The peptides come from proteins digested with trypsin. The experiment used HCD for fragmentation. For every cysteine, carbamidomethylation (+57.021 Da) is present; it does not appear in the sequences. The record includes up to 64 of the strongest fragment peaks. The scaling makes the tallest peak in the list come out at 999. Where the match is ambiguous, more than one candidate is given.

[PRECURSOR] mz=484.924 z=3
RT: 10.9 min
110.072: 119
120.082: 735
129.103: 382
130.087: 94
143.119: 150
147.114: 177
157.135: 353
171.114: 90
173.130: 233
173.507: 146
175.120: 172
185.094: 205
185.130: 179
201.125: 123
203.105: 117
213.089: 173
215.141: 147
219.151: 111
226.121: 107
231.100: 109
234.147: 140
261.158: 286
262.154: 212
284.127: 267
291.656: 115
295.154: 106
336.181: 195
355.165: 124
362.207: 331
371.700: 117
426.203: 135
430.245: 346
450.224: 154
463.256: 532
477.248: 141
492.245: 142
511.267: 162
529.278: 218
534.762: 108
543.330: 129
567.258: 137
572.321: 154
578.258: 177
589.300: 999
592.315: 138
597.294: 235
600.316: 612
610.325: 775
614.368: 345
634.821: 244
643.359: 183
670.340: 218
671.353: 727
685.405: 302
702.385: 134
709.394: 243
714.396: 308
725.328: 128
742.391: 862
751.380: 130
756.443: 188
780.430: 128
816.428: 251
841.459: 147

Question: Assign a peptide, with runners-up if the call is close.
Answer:
1. LATVDHNIPTESR: near certain

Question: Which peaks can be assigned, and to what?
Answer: 110.07 = imm. H; 157.14 = a_2; 175.12 = y_1; 185.13 = b_2; 262.15 = y_2; 295.15 = y_5^2; 477.25 = y_8^2; 492.25 = y_4; 534.76 = y_9^2; 589.30 = y_5; 634.82 = y_11^2; 670.34 = y_12^2; 702.39 = y_6; 751.38 = b_7; 816.43 = y_7

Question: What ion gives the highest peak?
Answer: m/z 589.300 is labelled y_5, which refers to the last 5 residues (PTESR), charge 1+.

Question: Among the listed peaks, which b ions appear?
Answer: b2 and b7.

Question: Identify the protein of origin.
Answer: 3-isopropylmalate dehydratase (LEU1, P07264), residues 65 to 77.

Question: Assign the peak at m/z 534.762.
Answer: m/z 534.762: y_9^2, the last 9 residues (DHNIPTESR), charge 2+.